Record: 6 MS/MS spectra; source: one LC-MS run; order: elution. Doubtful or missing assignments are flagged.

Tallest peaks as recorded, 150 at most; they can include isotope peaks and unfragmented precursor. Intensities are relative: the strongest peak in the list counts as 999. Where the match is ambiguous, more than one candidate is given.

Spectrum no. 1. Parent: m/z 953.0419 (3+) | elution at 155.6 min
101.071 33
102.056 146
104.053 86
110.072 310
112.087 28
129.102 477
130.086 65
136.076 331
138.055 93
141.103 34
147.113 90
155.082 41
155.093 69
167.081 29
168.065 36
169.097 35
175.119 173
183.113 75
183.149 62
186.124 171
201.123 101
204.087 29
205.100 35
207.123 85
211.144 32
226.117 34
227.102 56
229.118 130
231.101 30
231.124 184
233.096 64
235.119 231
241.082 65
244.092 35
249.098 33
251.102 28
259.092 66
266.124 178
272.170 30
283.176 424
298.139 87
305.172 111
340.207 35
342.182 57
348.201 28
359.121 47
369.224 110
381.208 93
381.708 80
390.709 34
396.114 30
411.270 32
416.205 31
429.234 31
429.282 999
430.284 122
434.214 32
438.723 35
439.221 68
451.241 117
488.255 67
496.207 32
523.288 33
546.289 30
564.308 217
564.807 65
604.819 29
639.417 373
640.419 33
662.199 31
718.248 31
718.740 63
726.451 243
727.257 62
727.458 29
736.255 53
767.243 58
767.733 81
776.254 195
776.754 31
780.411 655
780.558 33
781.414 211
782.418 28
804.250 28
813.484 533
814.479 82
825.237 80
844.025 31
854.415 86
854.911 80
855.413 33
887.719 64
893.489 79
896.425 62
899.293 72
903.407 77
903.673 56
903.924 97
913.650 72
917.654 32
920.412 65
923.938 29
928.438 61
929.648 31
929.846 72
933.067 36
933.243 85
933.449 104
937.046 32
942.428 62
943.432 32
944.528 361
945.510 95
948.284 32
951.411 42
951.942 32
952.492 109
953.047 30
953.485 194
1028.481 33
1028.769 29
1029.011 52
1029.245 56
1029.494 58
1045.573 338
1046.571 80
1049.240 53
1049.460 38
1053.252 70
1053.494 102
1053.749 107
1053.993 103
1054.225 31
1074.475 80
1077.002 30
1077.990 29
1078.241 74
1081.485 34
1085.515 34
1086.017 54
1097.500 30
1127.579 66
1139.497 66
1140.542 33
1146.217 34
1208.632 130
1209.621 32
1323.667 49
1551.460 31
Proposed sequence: LDS[Phospho]SEMDHS[Phospho]ENEDYTMSSPLPGKK
Estimated probability: 55%
Close rivals: LDSS[Phospho]EMDHS[Phospho]ENEDYTMSSPLPGKK (confidence 35%); LDS[Phospho]S[Phospho]EMDHSENEDYTMSSPLPGKK (confidence 10%)
Localization is not certain.
Observed mass: 2856.104 Da
Ions assigned for the leading candidate: 429.282 = y4, 813.484 = y8, 129.102 = y1-H2O, 283.176 = internal-PGK, 639.417 = y6, 944.528 = y9, 1045.573 = y10, 136.076 = Imm-Y, 110.072 = Imm-H, 726.451 = y7, 776.254 = b13-H3PO4(2+), 186.124 = internal-GK, 102.056 = Imm-E, 229.118 = b2, 1208.632 = y11, 430.284 = y4+i, 201.123 = a2, 147.113 = y1, 298.139 = b3-H3PO4, 104.053 = Imm-M, 767.733 = b12(2+), 1074.475 = y19-H3PO4(2+), 825.237 = b13(2+), 1046.571 = y10+i, 130.086 = y1-NH3, 233.096 = internal-TM, 718.740 = b12-H3PO4(2+), 183.149 = internal-PL-CO, 1323.667 = y12, 359.121 = internal-NED, 155.082 = internal-PG, 205.100 = internal-TM-CO, 244.092 = internal-EN, 523.288 = y10(2+), 640.419 = y6+i, 211.144 = internal-PL, 948.284 = b15-H2O(2+), 411.270 = y4-H2O, 776.754 = b13-H3PO4(2+)+i, 396.114 = b3, 727.458 = y7+i, 604.819 = y11(2+)

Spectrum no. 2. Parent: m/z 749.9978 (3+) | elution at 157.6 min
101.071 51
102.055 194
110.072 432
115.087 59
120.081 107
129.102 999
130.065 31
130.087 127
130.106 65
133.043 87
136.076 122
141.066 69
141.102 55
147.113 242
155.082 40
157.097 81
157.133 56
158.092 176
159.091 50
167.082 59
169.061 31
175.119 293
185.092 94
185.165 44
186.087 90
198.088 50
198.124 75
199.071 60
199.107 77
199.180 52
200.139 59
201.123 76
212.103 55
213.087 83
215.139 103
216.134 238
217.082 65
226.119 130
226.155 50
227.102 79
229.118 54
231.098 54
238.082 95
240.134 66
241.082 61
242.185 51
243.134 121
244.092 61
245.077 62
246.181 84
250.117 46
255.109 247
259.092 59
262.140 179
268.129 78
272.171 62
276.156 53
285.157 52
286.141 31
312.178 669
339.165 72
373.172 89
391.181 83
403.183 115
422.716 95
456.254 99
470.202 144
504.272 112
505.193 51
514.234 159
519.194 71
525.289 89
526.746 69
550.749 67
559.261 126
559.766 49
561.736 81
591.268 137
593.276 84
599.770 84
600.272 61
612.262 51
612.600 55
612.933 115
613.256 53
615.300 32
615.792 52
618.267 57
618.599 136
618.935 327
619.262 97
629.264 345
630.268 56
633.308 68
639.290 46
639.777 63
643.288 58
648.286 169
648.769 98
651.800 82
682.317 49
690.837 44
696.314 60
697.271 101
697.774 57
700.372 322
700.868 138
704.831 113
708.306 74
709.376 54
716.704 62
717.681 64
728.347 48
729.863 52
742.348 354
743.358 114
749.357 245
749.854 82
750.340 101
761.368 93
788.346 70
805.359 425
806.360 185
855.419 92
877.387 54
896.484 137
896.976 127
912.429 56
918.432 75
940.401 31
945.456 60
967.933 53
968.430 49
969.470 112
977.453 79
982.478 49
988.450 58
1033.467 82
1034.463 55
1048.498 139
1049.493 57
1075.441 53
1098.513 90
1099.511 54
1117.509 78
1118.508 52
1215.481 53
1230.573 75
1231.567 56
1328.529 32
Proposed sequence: SKS[Phospho]LC[Carbamidomethyl]HDEIENLLDSDHR
Estimated probability: 90%
Close rivals: S[Phospho]KSLC[Carbamidomethyl]HDEIENLLDSDHR (confidence 10%)
Localization is not certain.
Modified residues: phosphorylation on S3 and carbamidomethylation on C5 | Formula: C88H143N28O37PS | Precursor mass error: +3.9 ppm | Matched intensity: 31% | Observed mass: 2246.972 Da
Ions assigned for the leading candidate: 312.178 = y2, 110.072 = Imm-H, 742.348 = y6, 629.264 = y5, 175.119 = y1, 216.134 = b2, 102.055 = Imm-E, 158.092 = y1-NH3, 648.286 = b11-H3PO4(2+), 514.234 = y4, 470.202 = b8-H3PO4(2+), 591.268 = b10-H3PO4(2+), 743.358 = y6+i, 704.831 = b12-H3PO4(2+), 969.470 = y8, 697.271 = b11(2+), 761.368 = b13-H3PO4(2+), 855.419 = y7, 1098.513 = y9, 133.043 = Imm-C(cam), 199.107 = b2-NH3, 198.124 = b2-H2O, 519.194 = b8(2+), 788.346 = y13-NH3(2+), 526.746 = b9-H3PO4(2+), 988.450 = b17-H3PO4(2+), 697.774 = b11(2+)+i, 630.268 = y5+i, 1099.511 = y9+i, 967.933 = y16-H3PO4(2+), 285.157 = b3-H3PO4, 968.430 = y16-H3PO4(2+)+i, 728.347 = y12(2+)

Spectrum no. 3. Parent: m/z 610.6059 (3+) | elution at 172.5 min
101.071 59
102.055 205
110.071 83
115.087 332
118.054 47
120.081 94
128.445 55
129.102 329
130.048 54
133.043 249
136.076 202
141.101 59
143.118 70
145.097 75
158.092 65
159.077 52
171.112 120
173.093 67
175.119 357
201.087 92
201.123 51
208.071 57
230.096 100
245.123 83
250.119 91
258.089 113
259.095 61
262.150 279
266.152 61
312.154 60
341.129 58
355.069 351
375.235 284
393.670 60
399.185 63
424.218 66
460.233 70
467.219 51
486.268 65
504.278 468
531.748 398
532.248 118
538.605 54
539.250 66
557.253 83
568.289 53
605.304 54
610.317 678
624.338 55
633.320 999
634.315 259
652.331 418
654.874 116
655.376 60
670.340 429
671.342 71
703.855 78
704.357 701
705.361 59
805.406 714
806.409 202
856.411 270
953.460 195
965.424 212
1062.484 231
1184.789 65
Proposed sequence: LGTSES[Phospho]LPC[Carbamidomethyl]TAEELSR
Estimated probability: 45%
Close rivals: LGTS[Phospho]ESLPC[Carbamidomethyl]TAEELSR (confidence 35%); LGT[Phospho]SESLPC[Carbamidomethyl]TAEELSR (confidence 15%)
Localization is not certain.
Observed mass: 1828.796 Da
Ions assigned for the leading candidate: 633.320 = y5, 805.406 = y7, 704.357 = y6, 504.278 = y4, 670.340 = b7-H3PO4, 531.748 = y9(2+), 175.119 = y1, 375.235 = y3, 262.150 = y2, 133.043 = Imm-C(cam), 1062.484 = y9, 102.055 = Imm-E, 806.409 = y7+i, 171.112 = b2, 532.248 = y9(2+)+i, 258.089 = internal-PC[Carbamidomethyl], 230.096 = internal-PC[Carbamidomethyl]-CO, 201.087 = internal-AE, 245.123 = y2-NH3, 557.253 = b6-H3PO4, 145.097 = internal-TA-CO, 671.342 = b7-H3PO4+i, 143.118 = a2, 173.093 = internal-TA, 158.092 = y1-NH3, 486.268 = y4-H2O, 259.095 = internal-EE, 705.361 = y6+i, 159.077 = internal-GT, 201.123 = internal-LS

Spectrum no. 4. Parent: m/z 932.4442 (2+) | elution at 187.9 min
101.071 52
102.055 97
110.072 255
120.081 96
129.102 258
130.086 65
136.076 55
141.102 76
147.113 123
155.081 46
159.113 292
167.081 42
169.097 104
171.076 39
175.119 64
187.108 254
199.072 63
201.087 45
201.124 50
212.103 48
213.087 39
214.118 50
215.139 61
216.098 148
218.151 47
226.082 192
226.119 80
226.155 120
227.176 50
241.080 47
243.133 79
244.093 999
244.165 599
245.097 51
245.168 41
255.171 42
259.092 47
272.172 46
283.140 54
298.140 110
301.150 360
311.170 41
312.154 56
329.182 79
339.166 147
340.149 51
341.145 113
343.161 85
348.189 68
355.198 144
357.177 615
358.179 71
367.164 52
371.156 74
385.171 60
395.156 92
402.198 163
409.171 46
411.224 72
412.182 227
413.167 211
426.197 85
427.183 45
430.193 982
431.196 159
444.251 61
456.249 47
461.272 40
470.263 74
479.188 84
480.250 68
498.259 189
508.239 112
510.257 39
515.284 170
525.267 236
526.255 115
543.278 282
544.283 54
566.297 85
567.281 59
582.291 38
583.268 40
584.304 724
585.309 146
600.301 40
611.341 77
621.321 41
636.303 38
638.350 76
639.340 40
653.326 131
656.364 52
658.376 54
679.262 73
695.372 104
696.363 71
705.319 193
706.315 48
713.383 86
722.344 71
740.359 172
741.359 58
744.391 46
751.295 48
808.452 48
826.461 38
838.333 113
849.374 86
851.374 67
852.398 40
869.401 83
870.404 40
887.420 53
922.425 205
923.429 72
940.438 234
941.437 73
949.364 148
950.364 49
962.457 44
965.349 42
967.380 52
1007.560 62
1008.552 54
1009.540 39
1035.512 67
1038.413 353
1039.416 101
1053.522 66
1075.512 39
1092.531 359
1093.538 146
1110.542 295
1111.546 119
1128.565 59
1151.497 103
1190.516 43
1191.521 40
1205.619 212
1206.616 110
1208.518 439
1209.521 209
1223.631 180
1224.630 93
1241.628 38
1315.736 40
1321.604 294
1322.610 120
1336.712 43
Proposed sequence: SVNEILGLAESS[Phospho]PNEPK
Estimated probability: 98%
Close rivals: none in contention
Modified residues: phosphorylation on S12 | Formula: C76H127N20O32P | Precursor mass error: +4.1 ppm | Matched intensity: 71% | Observed mass: 1862.874 Da
Ions assigned: 244.093 = internal-NE, 430.193 = b4, 584.304 = y5, 357.177 = internal-NEI, 244.165 = y2, 1208.518 = y11, 301.150 = b3, 1038.413 = y9, 1110.542 = y11-H3PO4, 1321.604 = y12, 159.113 = a2, 543.278 = b5, 129.102 = y1-H2O, 187.108 = b2, 525.267 = b5-H2O, 940.438 = y9-H3PO4, 412.182 = b4-H2O, 413.167 = b4-NH3, 1209.521 = y11+i, 226.082 = internal-NE-H2O, 1223.631 = y12-H3PO4, 740.359 = y7-H3PO4, 515.284 = a5, 402.198 = a4, 431.196 = b4+i, 216.098 = internal-NE-CO, 949.364 = y8-H2O, 339.166 = internal-NEI-H2O, 585.309 = y5+i, 355.198 = y3-H2O, 653.326 = y6-H3PO4, 147.113 = y1, 226.155 = y2-H2O, 1322.610 = y12+i, 1111.546 = y11-H3PO4+i, 526.255 = b5-NH3, 838.333 = y7, 341.145 = internal-PNE, 695.372 = b7-H2O, 169.097 = b2-H2O, 1151.497 = y10, 1039.416 = y9+i, 102.055 = Imm-E, 1224.630 = y12-H3PO4+i, 713.383 = b7, 343.161 = internal-VNE, 566.297 = y5-H2O, 869.401 = y8-H3PO4, 243.133 = internal-EI, 638.350 = b6-H2O, 470.263 = internal-NEIL, 941.437 = y9-H3PO4+i, 696.363 = b7-NH3, 358.179 = internal-NEI+i, 1053.522 = y10-H3PO4, 130.086 = y1-NH3, 215.139 = internal-EI-CO, 567.281 = y5-NH3, 741.359 = y7-H3PO4+i, 283.140 = b3-H2O, 544.283 = b5+i, 656.364 = b6, 967.380 = y8, 245.097 = internal-NE+i, 214.118 = internal-VN, 227.176 = internal-IL, 950.364 = y8-H2O+i, 212.103 = internal-PN, 808.452 = b8-H2O, 751.295 = y6, 201.087 = internal-AE, 1336.712 = y13-H3PO4, 1190.516 = y11-H2O, 245.168 = y2+i, 1191.521 = y11-H2O+i, 639.340 = b6-NH3, 870.404 = y8-H3PO4+i, 826.461 = b8

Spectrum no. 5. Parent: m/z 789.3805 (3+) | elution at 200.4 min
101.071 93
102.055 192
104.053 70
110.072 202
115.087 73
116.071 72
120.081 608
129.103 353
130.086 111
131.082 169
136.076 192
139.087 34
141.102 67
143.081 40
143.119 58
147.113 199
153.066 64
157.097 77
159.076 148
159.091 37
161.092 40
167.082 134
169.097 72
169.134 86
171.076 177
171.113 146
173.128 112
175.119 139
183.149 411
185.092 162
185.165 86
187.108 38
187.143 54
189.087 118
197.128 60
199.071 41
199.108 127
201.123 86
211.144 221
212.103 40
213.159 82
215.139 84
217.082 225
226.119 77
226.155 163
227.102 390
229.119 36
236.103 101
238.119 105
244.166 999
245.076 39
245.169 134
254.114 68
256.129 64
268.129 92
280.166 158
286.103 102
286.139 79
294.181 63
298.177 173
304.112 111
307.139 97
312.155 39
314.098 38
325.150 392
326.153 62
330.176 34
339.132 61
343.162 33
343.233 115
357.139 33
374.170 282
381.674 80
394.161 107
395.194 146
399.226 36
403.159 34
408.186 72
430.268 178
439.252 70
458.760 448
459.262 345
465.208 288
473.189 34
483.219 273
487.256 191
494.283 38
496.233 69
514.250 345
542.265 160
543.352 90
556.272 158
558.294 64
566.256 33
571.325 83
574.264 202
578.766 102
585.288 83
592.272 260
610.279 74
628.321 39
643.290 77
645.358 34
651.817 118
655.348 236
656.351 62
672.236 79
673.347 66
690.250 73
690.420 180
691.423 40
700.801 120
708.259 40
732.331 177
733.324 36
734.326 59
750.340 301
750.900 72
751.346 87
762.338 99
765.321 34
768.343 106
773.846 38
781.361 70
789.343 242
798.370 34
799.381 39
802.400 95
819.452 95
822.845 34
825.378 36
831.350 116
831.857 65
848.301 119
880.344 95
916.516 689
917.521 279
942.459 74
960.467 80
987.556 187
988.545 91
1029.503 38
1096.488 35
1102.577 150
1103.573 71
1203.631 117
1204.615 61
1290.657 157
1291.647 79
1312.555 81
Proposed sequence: SAPSSAPST[Phospho]PLSTDAPEFLSVPK
Estimated probability: 35%
Close rivals: SAPSSAPS[Phospho]TPLSTDAPEFLSVPK (confidence 25%); SAPS[Phospho]SAPSTPLSTDAPEFLSVPK (confidence 20%); SAPSS[Phospho]APSTPLSTDAPEFLSVPK (confidence 15%)
Localization is not certain.
Observed mass: 2365.120 Da
Ions assigned for the leading candidate: 244.166 = y2, 916.516 = y8, 120.081 = Imm-F, 458.760 = y8(2+), 325.150 = b4-H2O, 129.103 = y1-H2O, 459.262 = y8(2+)+i, 514.250 = internal-PLSTD, 374.170 = internal-PEF, 917.521 = y8+i, 483.219 = b6-H2O, 147.113 = y1, 102.055 = Imm-E, 487.256 = internal-PEFL, 987.556 = y9, 690.420 = y6, 430.268 = y4, 298.177 = internal-PLS, 131.082 = a2, 226.155 = y2-H2O, 280.166 = internal-PLS-H2O, 1290.657 = y12, 1102.577 = y10, 159.076 = b2, 245.169 = y2+i, 1203.631 = y11, 343.233 = y3, 304.112 = internal-STD, 130.086 = y1-NH3, 768.343 = b9-H3PO4, 238.119 = b3-H2O, 286.103 = internal-STD-H2O, 819.452 = y7, 543.352 = y5, 585.288 = internal-PLSTDA, 960.467 = y18-NH3(2+), 750.900 = y14(2+), 1103.573 = y10+i, 256.129 = b3, 326.153 = b4-H2O+i, 691.423 = y6+i, 494.283 = y9(2+), 399.226 = internal-PLST, 343.162 = b4

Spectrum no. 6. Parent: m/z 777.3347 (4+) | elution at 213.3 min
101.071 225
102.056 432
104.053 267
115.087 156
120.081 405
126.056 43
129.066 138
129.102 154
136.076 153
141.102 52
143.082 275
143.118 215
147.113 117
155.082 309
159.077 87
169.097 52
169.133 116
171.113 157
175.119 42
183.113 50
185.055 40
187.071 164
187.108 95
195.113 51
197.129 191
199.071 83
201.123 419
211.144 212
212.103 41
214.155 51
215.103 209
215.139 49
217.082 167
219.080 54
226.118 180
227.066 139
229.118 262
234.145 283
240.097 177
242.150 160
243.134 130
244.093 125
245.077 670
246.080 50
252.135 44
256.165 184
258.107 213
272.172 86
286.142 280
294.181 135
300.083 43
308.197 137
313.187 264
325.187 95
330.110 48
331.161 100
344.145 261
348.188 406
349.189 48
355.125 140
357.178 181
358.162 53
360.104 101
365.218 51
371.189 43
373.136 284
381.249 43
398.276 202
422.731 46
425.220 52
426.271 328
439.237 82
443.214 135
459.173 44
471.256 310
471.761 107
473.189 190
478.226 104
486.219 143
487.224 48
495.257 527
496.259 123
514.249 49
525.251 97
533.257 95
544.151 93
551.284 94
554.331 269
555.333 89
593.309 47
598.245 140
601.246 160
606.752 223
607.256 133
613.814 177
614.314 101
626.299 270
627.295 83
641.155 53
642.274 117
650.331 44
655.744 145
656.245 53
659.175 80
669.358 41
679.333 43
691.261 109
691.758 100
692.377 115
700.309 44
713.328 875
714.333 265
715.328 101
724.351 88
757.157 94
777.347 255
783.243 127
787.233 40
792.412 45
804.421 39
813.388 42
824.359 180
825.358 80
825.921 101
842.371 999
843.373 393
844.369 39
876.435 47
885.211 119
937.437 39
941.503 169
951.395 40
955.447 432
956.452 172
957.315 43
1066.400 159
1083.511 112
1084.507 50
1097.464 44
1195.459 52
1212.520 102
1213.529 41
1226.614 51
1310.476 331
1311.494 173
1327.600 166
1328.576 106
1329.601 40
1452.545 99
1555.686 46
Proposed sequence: AALGLQDS[Phospho]DDEDAAVDIDEQIESMFNSK
Estimated probability: 99%
Close rivals: none in contention
Modified residues: phosphorylation on S8 | Formula: C125H197N32O56PS | Precursor mass error: +2.8 ppm | Matched intensity: 68% | Observed mass: 3105.310 Da
Ions assigned: 842.371 = y7, 713.328 = y6, 245.077 = internal-DE, 495.257 = y4, 955.447 = y8, 102.056 = Imm-E, 201.123 = internal-DI-CO, 348.188 = y3, 120.081 = Imm-F, 843.373 = y7+i, 1310.476 = b12, 426.271 = b5, 373.136 = internal-DEQ, 234.145 = y2, 286.142 = internal-AVD, 143.082 = b2, 626.299 = y5, 554.331 = b6, 104.053 = Imm-M, 714.333 = y6+i, 313.187 = b4, 229.118 = internal-DI, 344.145 = internal-DID, 101.071 = Imm-Q, 143.118 = internal-LG-CO, 258.107 = internal-EQ, 215.103 = internal-VD, 398.276 = a5, 473.189 = internal-DIDE, 256.165 = b3, 357.178 = internal-LQD, 824.359 = y7-H2O, 240.097 = internal-EQ-H2O, 956.452 = y8+i, 217.082 = internal-ES, 187.071 = internal-DA, 242.150 = internal-LQ, 1066.400 = b10, 171.113 = internal-LG, 115.087 = a2, 129.102 = y1-H2O, 486.219 = internal-IDEQ, 355.125 = internal-DEQ-H2O, 227.066 = internal-DE-H2O, 443.214 = internal-VDID, 243.134 = internal-IE, 244.093 = internal-QD, 496.259 = y4+i, 147.113 = y1, 1083.511 = y9, 478.226 = y8(2+), 360.104 = internal-DDE, 331.161 = y3-NH3, 1452.545 = b14, 533.257 = y9-H2O(2+), 187.108 = internal-VD-CO, 555.333 = b6+i, 159.077 = internal-DA-CO, 199.071 = internal-ES-H2O, 825.358 = y7-H2O+i, 219.080 = internal-SM, 358.162 = internal-IDE, 1195.459 = b11, 214.155 = internal-LQ-CO, 1084.507 = y9+i, 246.080 = internal-DE+i, 215.139 = internal-IE-CO, 349.189 = y3+i, 487.224 = internal-IDEQ+i, 1555.686 = y13, 1097.464 = b11-H3PO4, 371.189 = internal-EQI, 669.358 = b7, 937.437 = y8-H2O, 844.369 = y7+2i

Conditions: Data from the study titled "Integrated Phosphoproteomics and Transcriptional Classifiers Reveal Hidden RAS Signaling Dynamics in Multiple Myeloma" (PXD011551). Sample origin: Homo sapiens. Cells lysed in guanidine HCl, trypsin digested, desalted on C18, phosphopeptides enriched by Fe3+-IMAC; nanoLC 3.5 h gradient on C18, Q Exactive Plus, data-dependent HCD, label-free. The peptides result from digestion with trypsin. The mass spectrometer used was Q Exactive Plus, with HCD as the fragmentation method.